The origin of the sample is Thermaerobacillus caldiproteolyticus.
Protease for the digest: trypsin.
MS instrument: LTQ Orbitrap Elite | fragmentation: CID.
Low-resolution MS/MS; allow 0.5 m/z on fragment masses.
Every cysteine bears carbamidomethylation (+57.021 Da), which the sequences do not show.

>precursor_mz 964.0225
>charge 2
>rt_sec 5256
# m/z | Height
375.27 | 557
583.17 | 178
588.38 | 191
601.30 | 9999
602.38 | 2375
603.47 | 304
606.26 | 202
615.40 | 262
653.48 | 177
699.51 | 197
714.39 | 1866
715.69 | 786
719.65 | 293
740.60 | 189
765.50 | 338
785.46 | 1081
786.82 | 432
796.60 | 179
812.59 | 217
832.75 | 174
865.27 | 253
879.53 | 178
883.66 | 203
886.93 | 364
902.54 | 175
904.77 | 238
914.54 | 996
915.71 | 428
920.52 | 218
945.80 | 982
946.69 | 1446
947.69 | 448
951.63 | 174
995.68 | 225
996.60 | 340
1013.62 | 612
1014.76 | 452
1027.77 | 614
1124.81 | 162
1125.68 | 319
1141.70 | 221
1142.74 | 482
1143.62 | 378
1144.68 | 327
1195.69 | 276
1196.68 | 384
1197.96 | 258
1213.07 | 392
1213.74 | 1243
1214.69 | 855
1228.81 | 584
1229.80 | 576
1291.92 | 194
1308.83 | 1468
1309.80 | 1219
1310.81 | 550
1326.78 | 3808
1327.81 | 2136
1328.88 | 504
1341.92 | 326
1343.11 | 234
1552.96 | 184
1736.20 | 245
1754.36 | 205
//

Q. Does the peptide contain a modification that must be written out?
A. No, there is none to report.

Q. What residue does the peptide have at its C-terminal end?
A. Arginine, i.e. R.

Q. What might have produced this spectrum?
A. TIEELLSNLEALPESIR
Chance of being right: 0.99
Could also be: -

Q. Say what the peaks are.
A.
y5+ 601.30
b12+ 1326.78
y5+ isotope 602.38
b12+ isotope 1327.81
y6+ 714.39
b12-H2O+ 1308.83
b11+ 1213.74
y7+ 785.46
y8+ 914.54
b11+ isotope 1214.69
y9+ 1027.77
b9+ 1013.62
y11+ 1228.81
y3+ 375.27
b10+ 1142.74
b9+ isotope 1014.76
y8+ isotope 915.71
b11-NH3+ 1196.68
b10+ isotope 1143.62
b9-NH3+ 996.60
y12+ 1341.92
b10-NH3+ 1125.68
b11-H2O+ 1195.69
y12+ isotope 1343.11
b9-H2O+ 995.68
y10+ 1141.70
b8-NH3+ 883.66
b6+ 699.51
b14+ 1552.96

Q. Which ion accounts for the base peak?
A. That peak, m/z 601.30, is y5+: the last 5 residues (PESIR), charge 1+.

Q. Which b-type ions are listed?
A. b6, b9, b10, b11, b12 and b14.

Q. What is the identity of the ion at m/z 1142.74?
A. That's b10+ at m/z 1142.74, in other words the first 10 residues (TIEELLSNLE), charge 1+.